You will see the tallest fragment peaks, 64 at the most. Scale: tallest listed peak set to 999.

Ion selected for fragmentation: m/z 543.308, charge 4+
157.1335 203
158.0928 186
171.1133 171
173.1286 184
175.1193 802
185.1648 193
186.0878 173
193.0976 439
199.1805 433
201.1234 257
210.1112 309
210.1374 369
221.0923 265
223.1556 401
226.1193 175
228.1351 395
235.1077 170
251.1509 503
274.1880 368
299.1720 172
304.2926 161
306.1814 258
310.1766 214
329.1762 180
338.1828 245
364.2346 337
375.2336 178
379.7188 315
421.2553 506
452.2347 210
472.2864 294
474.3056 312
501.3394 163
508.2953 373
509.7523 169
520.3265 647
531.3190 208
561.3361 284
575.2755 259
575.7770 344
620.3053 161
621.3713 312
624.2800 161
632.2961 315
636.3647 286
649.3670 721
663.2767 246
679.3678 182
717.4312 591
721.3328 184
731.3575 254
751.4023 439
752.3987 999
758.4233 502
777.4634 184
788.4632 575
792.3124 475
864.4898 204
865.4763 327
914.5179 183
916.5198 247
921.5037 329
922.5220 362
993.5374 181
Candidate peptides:
  LLHIVTHSLYTDKEVFVR (fairly high)
Backbone bonds with an ion: 8 of 17 | Species: Toxoplasma gondii | Order taken from the database: L1-H3, I4-Y10, T11-D12
Peak labels: 158.0928 [y1-17], 175.1193 [y1], 199.1805 [a2], 274.1880 [y2], 338.1828 [internal VTH], 364.2346 [b3], 421.2553 [y3], 520.3265 [y4], 649.3670 [y5], 777.4634 [y6], 993.5374 [y8]

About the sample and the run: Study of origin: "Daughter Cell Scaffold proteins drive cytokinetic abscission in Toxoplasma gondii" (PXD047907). The sample comes from Toxoplasma gondii GT1. Experimental condition: material: tachyzoites. Proteins were cut into peptides with trypsin. Measurements were performed with Q Exactive as the instrument.